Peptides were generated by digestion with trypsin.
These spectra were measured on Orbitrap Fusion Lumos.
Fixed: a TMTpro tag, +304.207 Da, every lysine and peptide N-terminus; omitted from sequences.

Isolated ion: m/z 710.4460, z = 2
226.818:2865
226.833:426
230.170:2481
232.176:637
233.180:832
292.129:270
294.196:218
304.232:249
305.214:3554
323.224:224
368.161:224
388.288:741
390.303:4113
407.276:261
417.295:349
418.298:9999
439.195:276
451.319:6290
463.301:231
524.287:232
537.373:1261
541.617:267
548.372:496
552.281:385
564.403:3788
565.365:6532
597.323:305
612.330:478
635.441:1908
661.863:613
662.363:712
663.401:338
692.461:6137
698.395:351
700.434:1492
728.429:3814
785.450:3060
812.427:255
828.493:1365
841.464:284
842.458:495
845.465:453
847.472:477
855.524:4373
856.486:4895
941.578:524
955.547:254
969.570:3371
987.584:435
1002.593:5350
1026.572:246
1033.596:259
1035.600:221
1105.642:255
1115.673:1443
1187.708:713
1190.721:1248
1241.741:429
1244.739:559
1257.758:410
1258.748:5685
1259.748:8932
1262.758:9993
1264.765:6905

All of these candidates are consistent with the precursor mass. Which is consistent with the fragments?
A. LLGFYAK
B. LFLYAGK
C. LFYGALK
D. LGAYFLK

The answer is C, LFYGALK. The b and y ions that match come to 4 for A, 6 for B, 12 for C and 6 for D.

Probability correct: 99%
Labelled peaks:
418.298	b1
565.365	b2
451.319	y1
692.461	y4
1002.593	y6
856.486	b5
855.524	y5
390.303	a1
728.429	b3
564.403	y2
305.214	intact tag
969.570	b6
785.450	b4
635.441	y3
700.434	a3
828.493	a5
537.373	a2
941.578	a6
439.195	FYGA internal
292.129	YGA internal
368.161	FYG internal